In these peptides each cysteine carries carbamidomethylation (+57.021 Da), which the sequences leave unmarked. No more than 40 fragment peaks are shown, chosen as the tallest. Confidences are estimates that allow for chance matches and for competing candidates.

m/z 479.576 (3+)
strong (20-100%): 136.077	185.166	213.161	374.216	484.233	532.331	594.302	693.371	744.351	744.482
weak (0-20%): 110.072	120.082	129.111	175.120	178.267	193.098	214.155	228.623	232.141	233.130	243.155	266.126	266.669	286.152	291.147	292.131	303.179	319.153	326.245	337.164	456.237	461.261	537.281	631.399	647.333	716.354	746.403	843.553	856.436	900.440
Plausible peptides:
* HQAFPYVGYAAGR, probability 0.99
Mods: none; Intensity explained: 64%; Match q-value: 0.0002; From protein: Beta-D-galactosidase protein (lacZ2, Q2K3X6); Protein positions: 283-295; Taxon: Rhizobium etli; Observed mass: 1435.706 Da; Residues the ladder does not order: H1-Q2
Peak annotations: y1 175.120, y2 232.141, y3 303.179, y4 374.216, y5 537.281, y6 594.302, y7 693.371, y8 856.436, b2 266.126, b3 337.164, b4 484.233, b5++ 291.147, b6 744.351, b8 900.440, y3-NH3 286.152, b3-H2O 319.153, a4 456.237, a6 716.354, int GYA 292.131, imm H 110.072, imm F 120.082, imm Y 136.077

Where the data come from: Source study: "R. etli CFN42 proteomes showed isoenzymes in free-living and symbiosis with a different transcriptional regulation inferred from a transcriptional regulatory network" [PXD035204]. Origin (species): Rhizobium etli CFN 42. Conditions of this sample: strain: CFN42; material: bacteroids from root nodules; setting: symbiosis with Phaseolus vulgaris; time: 18 days post-inoculation. Peptides were produced with trypsin as the protease. Peptides were fragmented with HCD and the spectra were recorded on LTQ.